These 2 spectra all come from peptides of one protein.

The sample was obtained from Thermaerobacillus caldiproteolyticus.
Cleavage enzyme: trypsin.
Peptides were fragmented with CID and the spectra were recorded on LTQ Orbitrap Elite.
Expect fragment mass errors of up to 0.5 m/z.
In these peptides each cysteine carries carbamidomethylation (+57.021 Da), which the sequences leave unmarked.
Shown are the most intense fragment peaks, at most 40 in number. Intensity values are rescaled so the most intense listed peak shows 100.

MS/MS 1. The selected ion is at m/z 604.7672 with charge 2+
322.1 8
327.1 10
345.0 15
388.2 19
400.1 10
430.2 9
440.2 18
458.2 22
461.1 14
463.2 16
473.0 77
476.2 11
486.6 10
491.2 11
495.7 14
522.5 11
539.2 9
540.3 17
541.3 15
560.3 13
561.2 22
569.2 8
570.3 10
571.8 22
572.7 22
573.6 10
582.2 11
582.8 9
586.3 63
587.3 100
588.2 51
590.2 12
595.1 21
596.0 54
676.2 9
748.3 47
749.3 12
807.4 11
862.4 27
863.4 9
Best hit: MSQNPEM(+15.99)VEK (99%)
Interpreted peaks: y6 at 748.3, y7 at 862.4, y8²⁺ at 495.7, y9²⁺ at 539.2, b4 at 461.1, precursor-H2O²⁺ at 596.0, y6 iso1 at 749.3, y7 iso1 at 863.4

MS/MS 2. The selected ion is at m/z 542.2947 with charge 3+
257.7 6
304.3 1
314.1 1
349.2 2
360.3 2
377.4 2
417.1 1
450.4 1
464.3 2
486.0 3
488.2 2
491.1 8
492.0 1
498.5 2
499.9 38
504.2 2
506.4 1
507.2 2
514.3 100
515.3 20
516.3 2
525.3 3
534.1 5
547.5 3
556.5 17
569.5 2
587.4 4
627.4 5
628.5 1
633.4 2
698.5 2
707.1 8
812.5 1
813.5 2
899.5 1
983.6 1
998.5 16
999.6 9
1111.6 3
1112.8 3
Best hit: DPFKVPENAIPIER (99%)
Interpreted peaks: y4 at 514.3, y4²⁺ at 257.7, y5 at 627.4, y6 at 698.5, y7 at 812.5, y11²⁺ at 633.4, y12²⁺ at 707.1, b5 at 587.4, b7 at 813.5, b8²⁺ at 464.3, b9 at 998.5, b9²⁺ at 499.9, b10 at 1111.6, b10²⁺ at 556.5, b10-H2O²⁺ at 547.5, y4 iso1 at 515.3, y5 iso1 at 628.5, b9 iso1 at 999.6

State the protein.
Peptide deformylase (def, A0A7V9Z562).

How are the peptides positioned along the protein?
MSQNPEMVEK (43-52), DPFKVPENAIPIER (171-184).

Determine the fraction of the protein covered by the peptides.
The coverage comes to 24 of 184 residues, or 13%.